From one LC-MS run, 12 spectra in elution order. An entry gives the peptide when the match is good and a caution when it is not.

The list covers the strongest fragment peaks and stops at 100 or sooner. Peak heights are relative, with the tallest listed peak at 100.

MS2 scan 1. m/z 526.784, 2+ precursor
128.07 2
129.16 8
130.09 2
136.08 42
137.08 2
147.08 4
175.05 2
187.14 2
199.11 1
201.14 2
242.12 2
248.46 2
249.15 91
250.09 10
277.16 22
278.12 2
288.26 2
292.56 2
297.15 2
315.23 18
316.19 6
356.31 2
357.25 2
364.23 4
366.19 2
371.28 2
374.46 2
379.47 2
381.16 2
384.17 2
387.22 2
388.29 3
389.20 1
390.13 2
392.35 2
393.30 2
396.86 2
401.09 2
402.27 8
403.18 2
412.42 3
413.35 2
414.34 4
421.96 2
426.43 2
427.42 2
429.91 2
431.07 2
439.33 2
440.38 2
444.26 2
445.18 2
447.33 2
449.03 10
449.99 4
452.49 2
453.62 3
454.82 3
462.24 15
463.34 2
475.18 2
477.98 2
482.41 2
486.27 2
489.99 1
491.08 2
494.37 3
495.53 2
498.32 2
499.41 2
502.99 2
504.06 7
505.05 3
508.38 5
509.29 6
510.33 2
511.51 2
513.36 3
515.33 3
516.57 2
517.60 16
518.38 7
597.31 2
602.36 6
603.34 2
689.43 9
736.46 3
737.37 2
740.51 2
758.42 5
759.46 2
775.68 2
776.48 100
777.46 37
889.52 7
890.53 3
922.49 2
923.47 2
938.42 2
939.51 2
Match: YISSSLSPAK (0.99)
Peptide ends: one end was not made by the enzyme
Assignments: 129.16 -> y(1)-H2O+, 147.08 -> y(1)+, 201.14 -> y(2)-NH3+, 249.15 -> a(2)+, 277.16 -> b(2)+, 315.23 -> y(3)+, 364.23 -> b(3)+, 384.17 -> y(4)-H2O+, 402.27 -> y(4)+, 403.18 -> y(4)+ isotope, 515.33 -> y(5)+, 517.60 -> precursor-H2O++, 602.36 -> y(6)+, 603.34 -> y(6)+ isotope, 689.43 -> y(7)+, 758.42 -> y(8)-H2O+, 776.48 -> y(8)+, 777.46 -> y(8)+ isotope, 889.52 -> y(9)+, 890.53 -> y(9)+ isotope

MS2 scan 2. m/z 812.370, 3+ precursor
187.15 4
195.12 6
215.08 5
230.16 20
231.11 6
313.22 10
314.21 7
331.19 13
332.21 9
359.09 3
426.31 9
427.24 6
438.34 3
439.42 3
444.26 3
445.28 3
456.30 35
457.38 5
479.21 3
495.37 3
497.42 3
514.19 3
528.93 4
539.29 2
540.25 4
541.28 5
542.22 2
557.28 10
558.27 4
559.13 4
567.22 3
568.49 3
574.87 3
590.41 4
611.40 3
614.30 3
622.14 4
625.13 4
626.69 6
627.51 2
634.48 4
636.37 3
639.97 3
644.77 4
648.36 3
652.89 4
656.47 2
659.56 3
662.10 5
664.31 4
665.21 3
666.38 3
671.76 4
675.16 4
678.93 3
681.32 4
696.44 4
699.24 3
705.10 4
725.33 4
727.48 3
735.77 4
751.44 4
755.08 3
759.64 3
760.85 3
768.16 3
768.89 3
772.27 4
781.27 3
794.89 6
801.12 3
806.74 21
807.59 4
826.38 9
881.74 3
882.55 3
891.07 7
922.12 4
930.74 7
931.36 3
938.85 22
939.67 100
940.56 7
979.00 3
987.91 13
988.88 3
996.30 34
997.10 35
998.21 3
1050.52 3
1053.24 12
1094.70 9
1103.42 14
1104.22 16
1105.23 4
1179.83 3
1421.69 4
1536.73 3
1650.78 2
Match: TQTINPEN[Deamidated]QNDEGHEAVTPPDK (0.65); else TQTIN[Deamidated]PENQNDEGHEAVTPPDK (0.20); else TQTINPENQ[Deamidated]NDEGHEAVTPPDK (0.05)
The peaks do not settle the modification site.
Assignments, taking the likeliest candidate: 230.16 -> b(2)+, 313.22 -> b(3)-H2O+, 331.19 -> b(3)+, 359.09 -> y(3)+, 426.31 -> b(4)-H2O+, 438.34 -> y(4)-H2O+, 444.26 -> b(4)+, 456.30 -> y(4)+, 457.38 -> y(4)+ isotope, 539.29 -> y(5)-H2O+, 541.28 -> b(5)-NH3+, 557.28 -> y(5)+, 590.41 -> y(11)++, 656.47 -> y(6)+, 727.48 -> y(7)+, 768.89 -> y(14)++, 806.74 -> precursor-H2O+++, 826.38 -> y(15)++, 939.67 -> y(17)++, 987.91 -> y(18)-NH3++ or y(18)-H2O++, 996.30 -> y(18)++, 1050.52 -> y(10)+, 1053.24 -> y(19)++, 1094.70 -> y(20)-H2O++, 1103.42 -> y(20)++, 1536.73 -> y(14)+

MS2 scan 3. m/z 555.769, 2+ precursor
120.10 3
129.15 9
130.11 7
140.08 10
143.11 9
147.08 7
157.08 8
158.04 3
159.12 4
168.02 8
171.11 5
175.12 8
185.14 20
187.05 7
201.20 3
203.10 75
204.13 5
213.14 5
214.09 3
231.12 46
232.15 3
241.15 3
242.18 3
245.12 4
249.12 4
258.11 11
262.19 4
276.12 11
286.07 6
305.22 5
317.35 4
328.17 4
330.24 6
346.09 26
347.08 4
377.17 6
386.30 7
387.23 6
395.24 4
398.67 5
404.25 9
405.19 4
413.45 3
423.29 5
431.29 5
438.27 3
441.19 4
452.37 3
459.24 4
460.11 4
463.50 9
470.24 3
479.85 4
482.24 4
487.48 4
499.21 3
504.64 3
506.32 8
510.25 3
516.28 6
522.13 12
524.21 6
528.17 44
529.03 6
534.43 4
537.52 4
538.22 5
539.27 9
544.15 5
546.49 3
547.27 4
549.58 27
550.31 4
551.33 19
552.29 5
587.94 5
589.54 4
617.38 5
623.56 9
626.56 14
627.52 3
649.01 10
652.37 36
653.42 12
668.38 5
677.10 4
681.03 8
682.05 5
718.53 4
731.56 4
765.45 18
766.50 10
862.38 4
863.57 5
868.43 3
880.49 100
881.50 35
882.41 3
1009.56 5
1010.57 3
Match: TEDLTFQEK (0.99)
Peptide ends: one end was not made by the enzyme
Assignments: 120.10 -> Imm-F, 129.15 -> y(1)-H2O+, 147.08 -> y(1)+, 203.10 -> a(2)+, 213.14 -> b(2)-H2O+, 231.12 -> b(2)+, 258.11 -> y(2)-H2O+, 276.12 -> y(2)+, 328.17 -> b(3)-H2O+, 346.09 -> b(3)+, 404.25 -> y(3)+, 441.19 -> b(4)-H2O+, 459.24 -> b(4)+, 551.33 -> y(4)+, 552.29 -> y(4)+ isotope, 652.37 -> y(5)+, 653.42 -> y(5)+ isotope, 765.45 -> y(6)+, 766.50 -> y(6)+ isotope, 880.49 -> y(7)+, 881.50 -> y(7)+ isotope, 1009.56 -> y(8)+, 1010.57 -> y(8)+ isotope

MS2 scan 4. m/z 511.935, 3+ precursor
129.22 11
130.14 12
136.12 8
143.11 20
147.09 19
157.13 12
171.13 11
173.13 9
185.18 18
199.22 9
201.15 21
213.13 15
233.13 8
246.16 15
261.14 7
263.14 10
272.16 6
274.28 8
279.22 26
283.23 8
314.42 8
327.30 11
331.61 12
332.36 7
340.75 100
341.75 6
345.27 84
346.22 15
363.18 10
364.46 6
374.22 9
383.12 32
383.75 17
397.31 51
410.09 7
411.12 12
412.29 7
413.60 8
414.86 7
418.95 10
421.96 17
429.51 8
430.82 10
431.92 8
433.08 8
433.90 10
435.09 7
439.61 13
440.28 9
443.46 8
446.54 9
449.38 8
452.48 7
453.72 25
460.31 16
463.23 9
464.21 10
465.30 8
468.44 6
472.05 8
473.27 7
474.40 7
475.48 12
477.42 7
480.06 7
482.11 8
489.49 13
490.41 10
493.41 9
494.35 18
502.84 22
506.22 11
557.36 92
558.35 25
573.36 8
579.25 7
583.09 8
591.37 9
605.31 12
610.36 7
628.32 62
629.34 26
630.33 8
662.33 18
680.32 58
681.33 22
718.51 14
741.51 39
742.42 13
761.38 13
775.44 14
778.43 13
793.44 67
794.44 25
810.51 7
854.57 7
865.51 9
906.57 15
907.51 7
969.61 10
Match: PAGHTTDILAPDPTK (0.99)
Assignments: 130.14 -> y(1)-NH3+, 147.09 -> y(1)+, 279.22 -> y(5)++, 283.23 -> b(6)++, 327.30 -> y(3)-H2O+, 340.75 -> b(7)++, 345.27 -> y(3)+, 363.18 -> b(4)+, 397.31 -> b(8)++, 453.72 -> b(9)++, 460.31 -> y(4)+, 464.21 -> b(5)+, 489.49 -> b(10)++, 506.22 -> precursor-H2O+++, 557.36 -> y(5)+, 558.35 -> y(5)+ isotope, 610.36 -> y(6)-H2O+, 628.32 -> y(6)+, 629.34 -> y(6)+ isotope, 662.33 -> b(7)-H2O+, 680.32 -> b(7)+, 681.33 -> b(7)+ isotope, 741.51 -> y(7)+, 742.42 -> y(7)+ isotope, 775.44 -> b(8)-H2O+, 793.44 -> b(8)+, 794.44 -> b(8)+ isotope, 854.57 -> y(8)+, 906.57 -> b(9)+, 907.51 -> b(9)+ isotope, 969.61 -> y(9)+

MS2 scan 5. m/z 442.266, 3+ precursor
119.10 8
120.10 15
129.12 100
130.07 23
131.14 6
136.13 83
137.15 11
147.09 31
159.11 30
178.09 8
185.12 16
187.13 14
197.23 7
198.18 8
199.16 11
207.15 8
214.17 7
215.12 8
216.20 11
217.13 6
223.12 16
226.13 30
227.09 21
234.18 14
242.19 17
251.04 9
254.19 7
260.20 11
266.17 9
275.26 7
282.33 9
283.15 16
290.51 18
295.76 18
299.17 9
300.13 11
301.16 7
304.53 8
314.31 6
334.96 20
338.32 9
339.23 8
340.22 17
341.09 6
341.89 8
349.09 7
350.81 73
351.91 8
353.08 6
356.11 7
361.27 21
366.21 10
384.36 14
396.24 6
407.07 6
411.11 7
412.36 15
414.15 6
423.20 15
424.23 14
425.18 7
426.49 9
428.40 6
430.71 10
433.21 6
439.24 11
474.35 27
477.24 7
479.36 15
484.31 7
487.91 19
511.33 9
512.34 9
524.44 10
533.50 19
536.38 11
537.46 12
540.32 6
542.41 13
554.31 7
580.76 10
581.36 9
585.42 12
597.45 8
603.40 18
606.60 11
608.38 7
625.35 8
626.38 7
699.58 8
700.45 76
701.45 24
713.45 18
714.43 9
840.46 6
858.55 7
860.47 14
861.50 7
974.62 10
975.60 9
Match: LKPQGTPEITIK (0.99)
Peptide ends: one end was not made by the enzyme
Assignments: 129.12 -> y(1)-H2O+, 147.09 -> y(1)+, 214.17 -> a(2)+, 234.18 -> b(4)++, 242.19 -> b(2)+, 260.20 -> y(2)+, 350.81 -> y(6)++, 361.27 -> y(3)+, 426.49 -> b(8)++, 474.35 -> y(4)+, 524.44 -> b(10)-H2O++ or b(5)+, 533.50 -> b(10)++ or y(10)-H2O++, 542.41 -> y(10)++, 585.42 -> y(5)-H2O+, 603.40 -> y(5)+, 606.60 -> y(11)++, 608.38 -> b(6)-NH3+, 625.35 -> b(6)+, 700.45 -> y(6)+, 701.45 -> y(6)+ isotope, 840.46 -> y(8)-H2O+, 858.55 -> y(8)+

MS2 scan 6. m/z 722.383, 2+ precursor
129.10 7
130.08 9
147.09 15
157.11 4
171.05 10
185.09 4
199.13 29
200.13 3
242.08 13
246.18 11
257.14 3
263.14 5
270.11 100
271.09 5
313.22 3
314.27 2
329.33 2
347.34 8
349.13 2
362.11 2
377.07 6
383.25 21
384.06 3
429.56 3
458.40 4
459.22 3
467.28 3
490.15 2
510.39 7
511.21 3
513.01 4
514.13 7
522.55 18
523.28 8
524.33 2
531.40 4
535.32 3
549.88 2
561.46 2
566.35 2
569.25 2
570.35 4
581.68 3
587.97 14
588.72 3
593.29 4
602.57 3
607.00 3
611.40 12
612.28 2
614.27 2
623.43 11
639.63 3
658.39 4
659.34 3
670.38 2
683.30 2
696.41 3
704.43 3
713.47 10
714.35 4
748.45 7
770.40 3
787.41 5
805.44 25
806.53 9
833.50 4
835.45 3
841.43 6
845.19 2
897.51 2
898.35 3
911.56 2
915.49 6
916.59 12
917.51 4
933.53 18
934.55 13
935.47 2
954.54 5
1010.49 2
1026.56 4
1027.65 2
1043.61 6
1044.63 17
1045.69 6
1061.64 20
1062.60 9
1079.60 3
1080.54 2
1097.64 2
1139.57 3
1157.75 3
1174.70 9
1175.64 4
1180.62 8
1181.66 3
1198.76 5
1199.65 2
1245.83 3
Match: [Formyl]-GLALQQGHTYTVK (0.90)
Assignments: 129.10 -> y(1)-H2O+, 130.08 -> y(1)-NH3+, 147.09 -> y(1)+, 171.05 -> a(2)+, 199.13 -> b(2)+, 242.08 -> a(3)+, 246.18 -> y(2)+, 270.11 -> b(3)+, 329.33 -> y(3)-H2O+, 347.34 -> y(3)+, 383.25 -> b(4)+, 384.06 -> b(4)+ isotope, 510.39 -> y(4)+, 522.55 -> y(9)-H2O++, 587.97 -> y(10)++, 611.40 -> y(5)+, 612.28 -> y(5)+ isotope, 623.43 -> y(11)++, 696.41 -> b(7)+, 713.47 -> precursor-H2O++, 748.45 -> y(6)+, 787.41 -> y(7)-H2O+, 805.44 -> y(7)+, 806.53 -> y(7)+ isotope, 833.50 -> b(8)+, 915.49 -> y(8)-H2O+, 916.59 -> b(9)-H2O+, 933.53 -> y(8)+, 934.55 -> b(9)+, 935.47 -> b(9)+ isotope, 1043.61 -> y(9)-H2O+, 1044.63 -> y(9)-NH3+, 1045.69 -> y(9)-NH3+ isotope, 1061.64 -> y(9)+, 1062.60 -> y(9)+ isotope, 1079.60 -> b(10)-H2O+, 1097.64 -> b(10)+, 1174.70 -> y(10)+, 1175.64 -> y(10)+ isotope, 1180.62 -> b(11)-H2O+, 1198.76 -> b(11)+, 1199.65 -> b(11)+ isotope

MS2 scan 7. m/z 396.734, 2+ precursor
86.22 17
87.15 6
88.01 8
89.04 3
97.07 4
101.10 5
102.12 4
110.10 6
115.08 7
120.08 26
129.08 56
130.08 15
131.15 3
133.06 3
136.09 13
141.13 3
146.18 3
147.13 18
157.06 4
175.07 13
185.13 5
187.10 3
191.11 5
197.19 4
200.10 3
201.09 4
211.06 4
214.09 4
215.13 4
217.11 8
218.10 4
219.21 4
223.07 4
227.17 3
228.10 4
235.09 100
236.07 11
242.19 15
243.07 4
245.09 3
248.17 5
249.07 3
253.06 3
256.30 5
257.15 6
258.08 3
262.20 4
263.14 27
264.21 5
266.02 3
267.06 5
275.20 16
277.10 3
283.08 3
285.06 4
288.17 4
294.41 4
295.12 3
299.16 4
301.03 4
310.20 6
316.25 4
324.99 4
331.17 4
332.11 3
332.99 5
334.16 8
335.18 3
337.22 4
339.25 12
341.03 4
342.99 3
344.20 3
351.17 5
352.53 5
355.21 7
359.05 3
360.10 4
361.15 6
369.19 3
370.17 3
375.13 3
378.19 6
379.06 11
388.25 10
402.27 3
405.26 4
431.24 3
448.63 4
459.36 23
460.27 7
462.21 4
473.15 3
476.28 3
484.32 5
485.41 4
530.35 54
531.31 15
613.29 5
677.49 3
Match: DFAALKK (0.99)
Peptide ends: one end was not made by the enzyme
Assignments: 86.22 -> Imm-L/I, 88.01 -> a(1)+, 120.08 -> Imm-F, 129.08 -> y(1)-H2O+, 147.13 -> y(1)+, 235.09 -> a(2)+, 245.09 -> b(2)-H2O+, 263.14 -> b(2)+, 275.20 -> y(2)+, 334.16 -> b(3)+, 339.25 -> y(6)++, 405.26 -> b(4)+, 459.36 -> y(4)+, 460.27 -> y(4)+ isotope, 530.35 -> y(5)+, 531.31 -> y(5)+ isotope, 677.49 -> y(6)+

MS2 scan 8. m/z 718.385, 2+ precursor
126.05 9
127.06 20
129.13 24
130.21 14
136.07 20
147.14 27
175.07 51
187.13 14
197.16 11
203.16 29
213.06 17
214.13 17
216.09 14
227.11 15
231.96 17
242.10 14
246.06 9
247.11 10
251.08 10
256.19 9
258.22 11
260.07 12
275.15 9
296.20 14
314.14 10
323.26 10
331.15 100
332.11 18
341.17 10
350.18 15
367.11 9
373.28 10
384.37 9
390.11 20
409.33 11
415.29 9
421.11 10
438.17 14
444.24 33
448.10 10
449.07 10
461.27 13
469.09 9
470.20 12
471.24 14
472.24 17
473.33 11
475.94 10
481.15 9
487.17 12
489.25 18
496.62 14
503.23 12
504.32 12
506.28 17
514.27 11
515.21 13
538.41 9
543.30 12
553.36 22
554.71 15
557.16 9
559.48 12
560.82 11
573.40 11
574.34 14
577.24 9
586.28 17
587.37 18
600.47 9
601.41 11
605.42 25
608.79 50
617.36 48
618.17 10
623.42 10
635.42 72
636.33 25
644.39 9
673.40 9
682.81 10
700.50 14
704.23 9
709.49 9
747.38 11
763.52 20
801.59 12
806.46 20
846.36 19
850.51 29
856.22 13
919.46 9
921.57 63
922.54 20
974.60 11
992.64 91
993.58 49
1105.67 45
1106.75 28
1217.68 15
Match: AMQIAASKPEYVK (0.99)
Peptide ends: one end was not made by the enzyme
Assignments: 129.13 -> y(1)-H2O+, 136.07 -> Imm-Y, 147.14 -> y(1)+, 175.07 -> a(2)+, 203.16 -> b(2)+, 314.14 -> b(3)-NH3+, 331.15 -> b(3)+, 409.33 -> y(3)+, 444.24 -> b(4)+, 461.27 -> y(8)++, 515.21 -> b(5)+, 538.41 -> y(4)+, 553.36 -> y(10)++, 586.28 -> b(6)+, 617.36 -> y(11)++ or y(5)-H2O+, 635.42 -> y(5)+, 636.33 -> y(5)+ isotope, 673.40 -> b(7)+, 709.49 -> precursor-H2O++, 763.52 -> y(6)+, 850.51 -> y(7)+, 921.57 -> y(8)+, 922.54 -> y(8)+ isotope, 974.60 -> y(9)-H2O+, 992.64 -> y(9)+, 993.58 -> y(9)+ isotope, 1105.67 -> y(10)+, 1106.75 -> y(10)+ isotope

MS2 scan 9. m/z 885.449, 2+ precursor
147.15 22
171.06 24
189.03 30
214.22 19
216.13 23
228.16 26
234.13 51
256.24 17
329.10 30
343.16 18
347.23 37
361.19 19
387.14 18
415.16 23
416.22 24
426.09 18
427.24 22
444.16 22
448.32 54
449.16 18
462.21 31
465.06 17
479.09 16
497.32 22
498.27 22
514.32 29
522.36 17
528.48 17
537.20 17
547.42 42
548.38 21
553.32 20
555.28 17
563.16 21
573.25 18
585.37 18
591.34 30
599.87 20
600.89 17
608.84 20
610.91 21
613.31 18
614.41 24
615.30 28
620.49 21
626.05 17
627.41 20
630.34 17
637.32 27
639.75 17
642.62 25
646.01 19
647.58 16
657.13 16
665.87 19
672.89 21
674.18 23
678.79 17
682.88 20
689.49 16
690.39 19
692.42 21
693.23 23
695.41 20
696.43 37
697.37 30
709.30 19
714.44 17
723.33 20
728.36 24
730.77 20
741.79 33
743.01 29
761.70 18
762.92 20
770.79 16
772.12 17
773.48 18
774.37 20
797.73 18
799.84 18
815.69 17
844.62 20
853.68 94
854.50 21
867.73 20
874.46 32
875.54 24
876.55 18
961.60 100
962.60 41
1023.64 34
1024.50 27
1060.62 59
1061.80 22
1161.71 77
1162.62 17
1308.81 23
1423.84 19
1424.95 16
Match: TSGTDFTVSNNVVTISK (0.99)
Peptide ends: one end was not made by the enzyme
Assignments: 147.15 -> y(1)+, 171.06 -> b(2)-H2O+, 189.03 -> b(2)+, 216.13 -> y(2)-H2O+, 228.16 -> b(3)-H2O+, 234.13 -> y(2)+, 329.10 -> b(4)-H2O+, 347.23 -> y(3)+, 444.16 -> b(5)-H2O+, 448.32 -> y(4)+, 449.16 -> y(4)+ isotope, 462.21 -> b(5)+, 547.42 -> y(5)+, 591.34 -> b(6)-H2O+, 762.92 -> y(14)++, 874.46 -> y(8)+, 961.60 -> y(9)+, 962.60 -> y(9)+ isotope, 1060.62 -> y(10)+, 1061.80 -> y(10)+ isotope, 1161.71 -> y(11)+, 1162.62 -> y(11)+ isotope, 1308.81 -> y(12)+, 1423.84 -> y(13)+, 1424.95 -> y(13)+ isotope

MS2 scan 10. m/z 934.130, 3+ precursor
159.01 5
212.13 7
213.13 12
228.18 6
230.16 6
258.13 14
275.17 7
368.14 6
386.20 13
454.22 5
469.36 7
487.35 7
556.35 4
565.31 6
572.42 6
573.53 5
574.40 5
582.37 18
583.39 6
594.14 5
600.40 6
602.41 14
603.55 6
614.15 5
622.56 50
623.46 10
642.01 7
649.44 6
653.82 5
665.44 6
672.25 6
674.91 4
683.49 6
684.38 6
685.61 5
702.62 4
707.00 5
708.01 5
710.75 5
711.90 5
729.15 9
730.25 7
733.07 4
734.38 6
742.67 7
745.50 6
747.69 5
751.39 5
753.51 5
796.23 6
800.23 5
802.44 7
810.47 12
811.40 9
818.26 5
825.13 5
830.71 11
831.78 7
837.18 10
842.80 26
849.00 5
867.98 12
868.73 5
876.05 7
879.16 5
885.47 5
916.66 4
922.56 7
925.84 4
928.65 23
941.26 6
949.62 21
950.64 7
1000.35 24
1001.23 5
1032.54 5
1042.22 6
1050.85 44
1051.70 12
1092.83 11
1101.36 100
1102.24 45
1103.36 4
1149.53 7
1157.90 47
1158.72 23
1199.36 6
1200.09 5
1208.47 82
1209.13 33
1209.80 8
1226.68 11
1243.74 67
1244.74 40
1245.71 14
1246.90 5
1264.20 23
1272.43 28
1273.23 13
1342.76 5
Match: TGVQTLTTTYDYNVPNSNNN[Deamidated]SLVRK (0.40); else TGVQTLTTTYDYNVPNSN[Deamidated]NNSLVRK (0.35); else TGVQTLTTTYDYNVPNSNN[Deamidated]NSLVRK (0.20)
The peaks do not settle the modification site.
Assignments, taking the likeliest candidate: 159.01 -> b(2)+, 230.16 -> a(3)+, 258.13 -> b(3)+, 386.20 -> b(4)+, 487.35 -> b(5)+, 582.37 -> b(6)-H2O+, 600.40 -> b(6)+, 602.41 -> y(5)+, 603.55 -> y(5)+ isotope, 622.56 -> y(11)++, 729.15 -> y(13)++, 802.44 -> b(8)+, 810.47 -> y(14)++, 867.98 -> y(15)++, 949.62 -> y(16)++, 1000.35 -> y(17)++, 1032.54 -> y(9)+, 1050.85 -> y(18)++, 1101.36 -> y(19)++, 1157.90 -> y(20)++, 1208.47 -> y(21)++, 1226.68 -> y(11)-NH3+, 1243.74 -> y(11)+, 1244.74 -> y(11)+ isotope, 1272.43 -> y(22)++, 1342.76 -> y(12)+

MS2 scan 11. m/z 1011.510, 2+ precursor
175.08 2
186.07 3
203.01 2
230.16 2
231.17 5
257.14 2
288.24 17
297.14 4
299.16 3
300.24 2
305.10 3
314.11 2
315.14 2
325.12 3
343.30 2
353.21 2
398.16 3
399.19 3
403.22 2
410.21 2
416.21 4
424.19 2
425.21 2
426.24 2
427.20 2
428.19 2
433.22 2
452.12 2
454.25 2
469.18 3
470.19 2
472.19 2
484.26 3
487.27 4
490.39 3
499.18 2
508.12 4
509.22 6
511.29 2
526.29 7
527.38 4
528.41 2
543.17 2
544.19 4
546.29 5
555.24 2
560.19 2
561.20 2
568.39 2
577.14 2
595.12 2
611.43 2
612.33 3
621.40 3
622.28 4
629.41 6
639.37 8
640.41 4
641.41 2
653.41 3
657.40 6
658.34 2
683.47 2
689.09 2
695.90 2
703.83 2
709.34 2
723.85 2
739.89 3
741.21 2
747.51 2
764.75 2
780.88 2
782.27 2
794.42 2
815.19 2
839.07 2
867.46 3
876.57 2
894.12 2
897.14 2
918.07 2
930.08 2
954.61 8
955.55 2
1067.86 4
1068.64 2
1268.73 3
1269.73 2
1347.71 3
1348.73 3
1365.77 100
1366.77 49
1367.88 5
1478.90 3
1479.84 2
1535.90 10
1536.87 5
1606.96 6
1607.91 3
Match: TQ[Deamidated]GQAGIPSNISTLYSDIR (0.85); else TQGQ[Deamidated]AGIPSNISTLYSDIR (0.15)
The peaks do not settle the modification site.
Assignments, taking the likeliest candidate: 231.17 -> b(2)+, 288.24 -> y(2)+ or b(3)+, 398.16 -> b(4)-H2O+, 399.19 -> b(4)-NH3+, 416.21 -> b(4)+, 469.18 -> b(5)-H2O+, 487.27 -> b(5)+, 490.39 -> y(4)+, 526.29 -> b(6)-H2O+, 544.19 -> b(6)+, 629.41 -> a(7)+, 639.37 -> b(7)-H2O+, 653.41 -> y(5)+, 657.40 -> b(7)+, 658.34 -> b(7)+ isotope, 683.47 -> y(12)++, 867.46 -> y(7)+, 954.61 -> y(8)+, 955.55 -> b(10)+, 1068.64 -> b(11)+, 1268.73 -> y(11)+, 1269.73 -> y(11)+ isotope, 1347.71 -> y(12)-H2O+, 1348.73 -> y(12)-NH3+, 1365.77 -> y(12)+, 1366.77 -> y(12)+ isotope, 1478.90 -> y(13)+, 1479.84 -> y(13)+ isotope, 1535.90 -> y(14)+, 1536.87 -> y(14)+ isotope, 1606.96 -> y(15)+, 1607.91 -> y(15)+ isotope

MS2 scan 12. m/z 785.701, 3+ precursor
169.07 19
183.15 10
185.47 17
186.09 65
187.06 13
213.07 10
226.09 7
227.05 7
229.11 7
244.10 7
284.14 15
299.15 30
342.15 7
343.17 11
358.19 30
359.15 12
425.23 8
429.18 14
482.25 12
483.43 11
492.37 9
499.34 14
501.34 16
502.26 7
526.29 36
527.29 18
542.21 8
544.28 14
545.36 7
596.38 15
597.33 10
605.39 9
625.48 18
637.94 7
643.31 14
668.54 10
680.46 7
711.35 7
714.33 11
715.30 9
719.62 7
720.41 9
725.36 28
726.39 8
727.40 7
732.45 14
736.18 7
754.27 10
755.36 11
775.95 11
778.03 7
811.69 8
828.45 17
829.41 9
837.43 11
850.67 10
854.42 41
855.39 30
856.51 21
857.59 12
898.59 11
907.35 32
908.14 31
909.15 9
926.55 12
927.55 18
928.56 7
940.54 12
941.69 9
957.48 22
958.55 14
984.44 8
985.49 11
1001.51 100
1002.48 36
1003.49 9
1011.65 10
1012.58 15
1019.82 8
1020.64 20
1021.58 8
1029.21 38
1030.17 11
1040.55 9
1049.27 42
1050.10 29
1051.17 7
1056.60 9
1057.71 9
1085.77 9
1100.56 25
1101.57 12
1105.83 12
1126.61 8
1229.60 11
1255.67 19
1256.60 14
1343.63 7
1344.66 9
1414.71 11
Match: GQIPIW[Dioxidation]DVANEVFEENGSYR (0.85)
Assignments: 169.07 -> b(2)-NH3+, 186.09 -> b(2)+, 299.15 -> b(3)+, 425.23 -> y(3)+, 482.25 -> y(4)+, 492.37 -> b(5)-NH3+, 501.34 -> y(8)++, 596.38 -> y(5)+, 725.36 -> y(6)+, 726.39 -> y(6)+ isotope, 837.43 -> y(7)-NH3+, 854.42 -> y(7)+, 984.44 -> y(8)-NH3+, 1001.51 -> y(8)+, 1002.48 -> y(8)+ isotope, 1012.58 -> b(9)+, 1029.21 -> y(17)++, 1085.77 -> y(18)++, 1100.56 -> y(9)+, 1101.57 -> y(9)+ isotope, 1126.61 -> b(10)+, 1229.60 -> y(10)+, 1255.67 -> b(11)+, 1256.60 -> b(11)+ isotope, 1343.63 -> y(11)+, 1414.71 -> y(12)+

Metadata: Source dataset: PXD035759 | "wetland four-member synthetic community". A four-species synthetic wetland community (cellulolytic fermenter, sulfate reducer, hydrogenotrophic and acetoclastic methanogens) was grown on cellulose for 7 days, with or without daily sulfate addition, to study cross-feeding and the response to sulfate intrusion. Experimental condition: organism: Ruminiclostridium cellulolyticum + Desulfovibrio vulgaris + Methanospirillum hungatei + Methanosaeta concilii; strain: H10 + Hildenborough + JF-1 + GP6; material: cells (quad-culture cell pellet); medium: modified VM medium with 10 g/L cellulose. The peptides come from proteins digested with trypsin. The measurements used LTQ Orbitrap Elite as the mass spectrometer and HCD for fragmentation. Low-resolution MS/MS; allow 0.5 m/z on fragment masses.